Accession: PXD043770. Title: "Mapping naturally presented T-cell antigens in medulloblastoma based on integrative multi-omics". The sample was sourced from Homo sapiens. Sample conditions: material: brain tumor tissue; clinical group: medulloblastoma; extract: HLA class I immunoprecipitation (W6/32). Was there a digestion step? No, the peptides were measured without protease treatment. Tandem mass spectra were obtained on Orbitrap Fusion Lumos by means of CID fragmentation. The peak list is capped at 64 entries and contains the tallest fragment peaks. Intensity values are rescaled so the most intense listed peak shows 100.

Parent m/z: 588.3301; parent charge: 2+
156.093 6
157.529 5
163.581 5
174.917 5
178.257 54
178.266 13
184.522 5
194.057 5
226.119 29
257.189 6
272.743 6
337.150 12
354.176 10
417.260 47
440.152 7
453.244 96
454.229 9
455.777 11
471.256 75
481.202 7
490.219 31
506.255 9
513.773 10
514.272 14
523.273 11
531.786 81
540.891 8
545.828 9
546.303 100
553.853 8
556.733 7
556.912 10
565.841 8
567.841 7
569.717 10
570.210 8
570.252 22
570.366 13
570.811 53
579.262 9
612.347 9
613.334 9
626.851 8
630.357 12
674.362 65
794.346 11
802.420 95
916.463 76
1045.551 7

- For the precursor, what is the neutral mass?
  1174.646 Da [(m/z − 1.00728) × 2].

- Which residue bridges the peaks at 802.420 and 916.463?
  Observed difference: 114.043. Matching residue: asparagine (N). Residue mass: 114.043.

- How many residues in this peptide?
  9 residues long.

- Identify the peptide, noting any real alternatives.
  RFLEQQNKI, probability 95% / RFLEQQNKL, probability 5%
These differ only by I and L, which have the same mass.

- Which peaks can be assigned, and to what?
  y5 630.357
b3 417.260
b4 546.303
b5 674.362
b6 802.420
b7 916.463
y5-NH3 613.334
b8-H2O++ 513.773
b8-NH3++ 514.272

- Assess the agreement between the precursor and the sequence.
  The m/z calculates to 588.3302, so the error is -0.2 ppm.

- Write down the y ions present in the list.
  y5.